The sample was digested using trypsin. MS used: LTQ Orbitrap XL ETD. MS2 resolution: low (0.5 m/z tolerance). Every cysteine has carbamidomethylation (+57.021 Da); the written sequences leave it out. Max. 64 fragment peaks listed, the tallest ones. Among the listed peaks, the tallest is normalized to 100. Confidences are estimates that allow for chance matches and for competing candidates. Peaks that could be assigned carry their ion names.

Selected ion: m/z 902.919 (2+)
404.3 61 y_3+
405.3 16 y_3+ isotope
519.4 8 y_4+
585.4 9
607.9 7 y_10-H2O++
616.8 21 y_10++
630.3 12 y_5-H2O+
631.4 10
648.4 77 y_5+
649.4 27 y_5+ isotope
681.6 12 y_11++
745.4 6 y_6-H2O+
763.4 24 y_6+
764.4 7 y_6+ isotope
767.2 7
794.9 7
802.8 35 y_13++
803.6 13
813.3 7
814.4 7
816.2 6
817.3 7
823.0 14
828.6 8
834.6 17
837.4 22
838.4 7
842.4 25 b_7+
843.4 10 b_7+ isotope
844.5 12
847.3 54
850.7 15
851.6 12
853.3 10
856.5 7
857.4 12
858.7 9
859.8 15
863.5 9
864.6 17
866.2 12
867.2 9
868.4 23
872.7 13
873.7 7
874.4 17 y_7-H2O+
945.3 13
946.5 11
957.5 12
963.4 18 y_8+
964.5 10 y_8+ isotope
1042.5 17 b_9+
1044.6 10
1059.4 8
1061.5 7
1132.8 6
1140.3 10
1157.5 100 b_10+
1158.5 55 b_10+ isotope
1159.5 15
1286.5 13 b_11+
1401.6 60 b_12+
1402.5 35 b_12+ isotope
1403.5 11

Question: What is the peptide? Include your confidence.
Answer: AENEELRAEDEDKTR
P(correct): 0.99
Competing matches: -